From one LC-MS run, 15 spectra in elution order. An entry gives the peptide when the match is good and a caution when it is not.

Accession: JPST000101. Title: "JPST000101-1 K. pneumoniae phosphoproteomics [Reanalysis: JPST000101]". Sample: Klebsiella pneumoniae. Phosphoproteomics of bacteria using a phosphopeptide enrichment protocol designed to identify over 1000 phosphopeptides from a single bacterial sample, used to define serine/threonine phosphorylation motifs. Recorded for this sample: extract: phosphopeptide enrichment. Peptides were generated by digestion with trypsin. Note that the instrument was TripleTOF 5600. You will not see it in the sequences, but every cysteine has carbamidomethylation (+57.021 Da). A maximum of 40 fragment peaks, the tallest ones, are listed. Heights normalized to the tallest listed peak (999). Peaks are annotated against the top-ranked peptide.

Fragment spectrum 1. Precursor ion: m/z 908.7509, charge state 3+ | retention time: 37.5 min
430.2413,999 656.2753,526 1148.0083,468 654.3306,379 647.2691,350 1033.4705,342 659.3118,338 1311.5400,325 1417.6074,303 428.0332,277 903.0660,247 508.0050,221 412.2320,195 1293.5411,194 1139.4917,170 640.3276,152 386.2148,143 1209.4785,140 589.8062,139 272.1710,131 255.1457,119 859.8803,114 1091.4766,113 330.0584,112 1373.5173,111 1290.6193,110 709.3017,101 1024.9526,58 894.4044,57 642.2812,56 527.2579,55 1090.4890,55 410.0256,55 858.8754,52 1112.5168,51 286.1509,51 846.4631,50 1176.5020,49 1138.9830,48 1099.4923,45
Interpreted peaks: 272.1710: y_2 | 430.2413: y_4 | 659.3118: y_6 | 1176.5020: y_11 | 1417.6074: y_14 | 709.3017: y_14 2+ | 286.1509: b_2 | 589.8062: b_10 2+ | 654.3306: b_11 2+ | 1033.4705: b_19 2+ | 1090.4890: b_20 2+ | 1148.0083: b_21 2+ | 255.1457: y_2-NH3 | 412.2320: y_4-H2O | 527.2579: y_5-H2O | 642.2812: y_6-NH3 | 846.4631: b_8-NH3 | 1290.6193: b_11-NH3 | 1024.9526: b_19-NH3 2+ | 1139.4917: b_21-NH3 2+ | 903.0660: precursor-NH3 3+
Call: REVRPPAGWEEPGSSNNSDNN[+0.9840]GTPR
Probability correct: 90%
Not ruled out: none close
Mods: deamidation on N21; Intensity explained: 59%; Stretches of unproven order: R1-E2, V3-E10, P12-S14, S15-D19, G22-T23, P24-R25

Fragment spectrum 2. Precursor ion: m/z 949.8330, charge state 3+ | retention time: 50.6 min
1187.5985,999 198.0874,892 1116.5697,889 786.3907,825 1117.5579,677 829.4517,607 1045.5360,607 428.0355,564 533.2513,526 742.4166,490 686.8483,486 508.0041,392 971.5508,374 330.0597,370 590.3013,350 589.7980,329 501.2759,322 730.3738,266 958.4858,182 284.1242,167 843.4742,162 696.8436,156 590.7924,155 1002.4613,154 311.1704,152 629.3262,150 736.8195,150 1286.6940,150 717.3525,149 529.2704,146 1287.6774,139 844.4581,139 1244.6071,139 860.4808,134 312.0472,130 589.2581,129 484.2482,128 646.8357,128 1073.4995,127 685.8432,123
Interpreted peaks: 742.4166: y_7 | 829.4517: y_8 | 958.4858: y_9 | 1045.5360: y_10 | 1116.5697: y_11 | 1187.5985: y_12 | 1286.6940: y_13 | 629.3262: b_6 | 730.3738: b_7 | 971.5508: b_9 | 529.2704: y_5-NH3 | 284.1242: b_3-NH3 | 589.2581: int PGESAF
Call: KGDQSLTLKPGESAFVAASESPVQVSGR as its M+2 isotope
Probability correct: 90%
Not ruled out: none close
Mods: none; Intensity explained: 39%; Stretches of unproven order: K1-L6, L8-K9, P10-F15, P22-R28

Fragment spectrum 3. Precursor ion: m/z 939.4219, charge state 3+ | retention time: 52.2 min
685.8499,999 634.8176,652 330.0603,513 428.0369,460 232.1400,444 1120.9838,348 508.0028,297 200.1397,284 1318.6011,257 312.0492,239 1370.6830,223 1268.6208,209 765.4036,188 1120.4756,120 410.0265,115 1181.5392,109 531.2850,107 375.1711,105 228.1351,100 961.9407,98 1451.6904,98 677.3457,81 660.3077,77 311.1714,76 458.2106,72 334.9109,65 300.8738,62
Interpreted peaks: 232.1400: y_2 | 531.2850: y_5 | 1181.5392: y_10 | 1318.6011: y_11 | 961.9407: y_17 2+ | 228.1351: b_2 | 375.1711: b_3 | 311.1714: b_3-CH4SO | 458.2106: b_4-H2O | 200.1397: a_2
Call: NLM[+15.9949]TVGEMSSTSLEHCQQYAALDGR as its M+2 isotope
Probability correct: 90%
Not ruled out: none close
Mods: oxidation on M3; Intensity explained: 26%; Stretches of unproven order: N1-L2, T4-M8, S9-E14, C16-A20, A21-D23, G24-R25

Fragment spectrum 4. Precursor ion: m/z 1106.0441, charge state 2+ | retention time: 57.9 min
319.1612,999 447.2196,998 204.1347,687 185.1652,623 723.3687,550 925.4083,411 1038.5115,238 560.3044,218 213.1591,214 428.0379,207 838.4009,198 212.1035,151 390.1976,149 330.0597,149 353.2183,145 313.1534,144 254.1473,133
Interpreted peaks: 204.1347: y_2 | 319.1612: y_3 | 390.1976: y_4 | 447.2196: y_5 | 560.3044: y_6 | 723.3687: y_7 | 838.4009: y_8 | 1038.5115: y_10 | 213.1591: b_2 | 353.2183: b_4-H2O | 185.1652: a_2
Call: VIGTATSESGAQAISDYLGAN[+0.9840]GK
Probability correct: 90%
Not ruled out: none close
Mods: deamidation on N21; Intensity explained: 81%; Protein: 3-oxoacyl-[acyl-carrier-protein] reductase (fabG, A6T7F3); Protein positions: 32-54; Organism: Klebsiella pneumoniae; Stretches of unproven order: V1-I2, G3-A13, I14-S15, G22-K23

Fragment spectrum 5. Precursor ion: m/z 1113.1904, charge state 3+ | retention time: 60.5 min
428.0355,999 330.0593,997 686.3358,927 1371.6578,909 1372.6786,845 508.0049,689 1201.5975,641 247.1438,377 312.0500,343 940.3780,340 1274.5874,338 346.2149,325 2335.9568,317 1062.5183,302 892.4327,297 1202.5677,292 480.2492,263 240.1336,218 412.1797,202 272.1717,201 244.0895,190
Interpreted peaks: 892.4327: y_8 | 1062.5183: y_10 | 1274.5874: y_12 | 1371.6578: y_13 | 686.3358: y_13 2+ | 247.1438: b_2 | 346.2149: b_3 | 412.1797: int PNAE
Call: VFVINPGTPNAECGVSYCPPDAVEDTDTALK as its M+1 isotope
Probability correct: 55%
Not ruled out: none close

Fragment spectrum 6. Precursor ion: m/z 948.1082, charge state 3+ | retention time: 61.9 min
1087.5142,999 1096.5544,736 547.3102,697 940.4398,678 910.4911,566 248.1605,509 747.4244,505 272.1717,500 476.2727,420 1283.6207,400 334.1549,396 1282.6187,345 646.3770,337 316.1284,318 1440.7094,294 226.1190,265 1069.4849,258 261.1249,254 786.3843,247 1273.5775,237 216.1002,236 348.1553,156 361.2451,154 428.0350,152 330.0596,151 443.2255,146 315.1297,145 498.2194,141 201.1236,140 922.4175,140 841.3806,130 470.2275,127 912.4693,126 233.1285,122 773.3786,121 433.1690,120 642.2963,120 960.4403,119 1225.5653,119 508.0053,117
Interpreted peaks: 248.1605: y_2 | 361.2451: y_3 | 476.2727: y_4 | 547.3102: y_5 | 646.3770: y_6 | 747.4244: y_7 | 910.4911: y_8 | 1096.5544: y_10 | 1282.6187: y_12 | 315.1297: b_4 | 443.2255: b_5 | 940.4398: b_10 | 1087.5142: b_11 | 1273.5775: b_12 | 201.1236: int TV | 216.1002: int SAG | 316.1284: int WE | 334.1549: int FW | 470.2275: int DKPE | 498.2194: int PEN[+0.9840]GV | 1283.6207: y_12 isotope
Call: AAGDKPEN[+0.9840]GVFWESAGEGEYTVADITK
Probability correct: 90%
Not ruled out: none close
Mods: deamidation on N8; Intensity explained: 70%; Protein: Chaperone protein HtpG (htpG, A6T5N6); Protein positions: 143-169; Organism: Klebsiella pneumoniae; Stretches of unproven order: A1-D4, P6-V10, E13-A15, G16-E17, G18-E19, T26-K27

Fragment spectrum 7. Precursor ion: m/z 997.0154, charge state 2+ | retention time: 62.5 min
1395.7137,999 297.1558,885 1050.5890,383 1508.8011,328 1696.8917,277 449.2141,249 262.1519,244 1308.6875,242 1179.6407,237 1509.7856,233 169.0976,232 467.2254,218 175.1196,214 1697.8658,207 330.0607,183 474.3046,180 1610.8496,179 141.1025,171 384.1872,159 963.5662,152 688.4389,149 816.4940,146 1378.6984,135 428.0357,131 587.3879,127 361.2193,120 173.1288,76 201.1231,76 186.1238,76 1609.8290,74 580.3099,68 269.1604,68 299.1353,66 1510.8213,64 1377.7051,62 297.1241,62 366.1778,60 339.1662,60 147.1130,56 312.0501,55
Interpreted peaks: 175.1196: y_1 | 262.1519: y_2 | 361.2193: y_3 | 474.3046: y_4 | 587.3879: y_5 | 688.4389: y_6 | 816.4940: y_7 | 963.5662: y_8 | 1050.5890: y_9 | 1179.6407: y_10 | 1308.6875: y_11 | 1395.7137: y_12 | 1508.8011: y_13 | 1609.8290: y_14 | 1696.8917: y_15 | 169.0976: b_2 | 297.1558: b_3 | 384.1872: b_4 | 1377.7051: y_12-H2O | 1378.6984: y_12-NH3 | 366.1778: b_4-H2O | 467.2254: b_5-H2O | 580.3099: b_6-H2O | 141.1025: a_2 | 269.1604: a_3 | 173.1288: int IS-CO | 201.1231: int IS
Call: PAQSTISEESFQTLLVSR
Probability correct: 99%
Not ruled out: none close
Mods: none; Intensity explained: 79%; Stretches of unproven order: P1-A2

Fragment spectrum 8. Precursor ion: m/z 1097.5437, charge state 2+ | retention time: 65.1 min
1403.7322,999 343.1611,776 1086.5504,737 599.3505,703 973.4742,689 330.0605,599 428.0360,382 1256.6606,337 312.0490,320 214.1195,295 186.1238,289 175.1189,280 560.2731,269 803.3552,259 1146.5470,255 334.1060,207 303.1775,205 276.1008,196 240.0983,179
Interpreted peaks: 175.1189: y_1 | 303.1775: y_2 | 560.2731: y_4 | 803.3552: y_6 | 973.4742: y_8 | 1086.5504: y_9 | 1256.6606: y_11 | 1403.7322: y_12 | 334.1060: b_3 | 276.1008: int M[+15.9949]Q
Call: GEM[+15.9949]QQTVFGILGINEQEQR as its M+1 isotope
Probability correct: 95%
Not ruled out: none close
Mods: oxidation on M3; Intensity explained: 52%; Protein: Aspartate--tRNA ligase (aspS, A6TB35); Protein positions: 493-511; Organism: Klebsiella pneumoniae; Stretches of unproven order: G1-M3, Q4-V7, G9-I10, G12-I13, N14-E15, Q16-E17

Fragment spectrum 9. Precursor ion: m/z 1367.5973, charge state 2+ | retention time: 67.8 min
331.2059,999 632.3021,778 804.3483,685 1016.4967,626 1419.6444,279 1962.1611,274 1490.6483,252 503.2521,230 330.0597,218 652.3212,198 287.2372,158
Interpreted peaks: 331.2059: y_3 | 503.2521: y_5 | 632.3021: y_6 | 1016.4967: y_10 | 1419.6444: y_13 | 1490.6483: y_14 | 804.3483: b_8
Call: SNASSEVEFYEACGWLVGDEGDGVR as its M+1 isotope
Probability correct: 85%
Not ruled out: none close
Mods: only the fixed ones; Intensity explained: 82%; Stretches of unproven order: S1-E8, F9-E11, C13-W15, L16-D19, G21-D22, G23-R25

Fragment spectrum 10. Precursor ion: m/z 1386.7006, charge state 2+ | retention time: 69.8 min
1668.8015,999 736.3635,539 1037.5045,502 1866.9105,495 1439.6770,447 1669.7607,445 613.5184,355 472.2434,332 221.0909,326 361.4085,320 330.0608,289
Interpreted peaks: 736.3635: y_7 | 1037.5045: y_10 | 1439.6770: y_14 | 1668.8015: y_16 | 1866.9105: y_18 | 221.0909: b_2
Call: GYLVSGDLVVVTQGDVMSTIGSTNTTR as its M+2 isotope
Probability correct: 60%
Not ruled out: none close

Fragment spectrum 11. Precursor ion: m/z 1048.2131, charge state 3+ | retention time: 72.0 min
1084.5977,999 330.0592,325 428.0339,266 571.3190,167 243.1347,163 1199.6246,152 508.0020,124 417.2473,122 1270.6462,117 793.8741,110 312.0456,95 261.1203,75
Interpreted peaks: 417.2473: y_3 | 1084.5977: y_10 | 1199.6246: y_11 | 1270.6462: y_12 | 243.1347: b_2 | 571.3190: b_5
Call: ELLSQMGQLHNHVAAELADPASAILDIER as its M+1 isotope
Probability correct: 55%
Not ruled out: none close

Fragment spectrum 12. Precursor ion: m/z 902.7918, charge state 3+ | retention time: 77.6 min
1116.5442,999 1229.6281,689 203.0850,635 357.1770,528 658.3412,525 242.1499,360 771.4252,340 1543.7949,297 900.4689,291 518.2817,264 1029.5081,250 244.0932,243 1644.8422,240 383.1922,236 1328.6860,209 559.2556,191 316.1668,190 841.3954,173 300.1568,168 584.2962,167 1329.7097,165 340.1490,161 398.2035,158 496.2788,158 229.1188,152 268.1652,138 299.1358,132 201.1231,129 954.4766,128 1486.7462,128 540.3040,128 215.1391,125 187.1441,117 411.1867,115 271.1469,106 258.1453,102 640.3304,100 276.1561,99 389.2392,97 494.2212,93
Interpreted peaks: no ion series assigned
Call: unknown

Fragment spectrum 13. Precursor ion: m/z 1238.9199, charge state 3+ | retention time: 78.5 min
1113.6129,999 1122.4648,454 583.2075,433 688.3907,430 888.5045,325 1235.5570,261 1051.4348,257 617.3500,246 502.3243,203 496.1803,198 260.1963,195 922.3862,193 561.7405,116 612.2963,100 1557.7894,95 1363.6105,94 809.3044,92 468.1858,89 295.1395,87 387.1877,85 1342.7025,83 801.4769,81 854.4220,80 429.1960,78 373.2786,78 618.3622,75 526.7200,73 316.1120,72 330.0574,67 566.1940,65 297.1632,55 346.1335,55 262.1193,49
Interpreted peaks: 260.1963: y_2 | 373.2786: y_3 | 502.3243: y_4 | 617.3500: y_5 | 688.3907: y_6 | 801.4769: y_7 | 888.5045: y_8 | 1113.6129: y_10 | 1342.7025: y_12 | 1557.7894: y_14 | 496.1803: b_4 | 583.2075: b_5 | 809.3044: b_7 | 922.3862: b_8 | 1051.4348: b_9 | 1122.4648: b_10 | 561.7405: b_10 2+ | 1235.5570: b_11 | 1363.6105: b_12 | 566.1940: b_5-NH3 | 468.1858: a_4 | 262.1193: int FN | 316.1120: int ADE | 387.1877: int TGLN[+0.9840] | 429.1960: int LADE | 612.2963: int PQSLAD
Call: DENHSPELEALQTGLN[+0.9840]GGFFNTNDPQSLADEILK
Probability correct: 75%
Not ruled out: DENHSPELEALQTGLNGGFFNTNDPQSLADEILK as its M+1 isotope (prob. 10%)
Deamidation and a 13C precursor both add about 1 Da.

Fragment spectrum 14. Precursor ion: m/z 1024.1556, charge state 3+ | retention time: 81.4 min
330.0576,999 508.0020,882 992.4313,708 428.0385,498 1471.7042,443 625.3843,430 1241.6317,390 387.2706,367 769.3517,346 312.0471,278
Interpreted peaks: 387.2706: y_3 | 625.3843: y_5 | 1241.6317: y_10 | 1471.7042: y_12 | 992.4313: b_9
Call: RTDGSPTYNFCVVVDDWDMAITHVIR as its M+3 isotope
Probability correct: 60%
Not ruled out: none close

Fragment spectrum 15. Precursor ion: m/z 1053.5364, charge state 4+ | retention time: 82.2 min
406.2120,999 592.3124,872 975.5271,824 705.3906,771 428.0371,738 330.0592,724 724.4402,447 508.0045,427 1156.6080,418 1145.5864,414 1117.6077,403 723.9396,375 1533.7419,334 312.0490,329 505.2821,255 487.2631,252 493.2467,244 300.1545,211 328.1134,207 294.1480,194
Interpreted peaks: 406.2120: y_3 | 505.2821: y_4 | 592.3124: y_5 | 705.3906: y_6 | 975.5271: y_9 | 1117.6077: y_11 | 1533.7419: y_15 | 1145.5864: b_11 | 300.1545: int IAD
Call: FGVEVIADTNVPLDPNVHQAIAM[+15.9949]VESDDVAAGNVLSVMQK as its M+2 isotope
Probability correct: 55%
Not ruled out: none close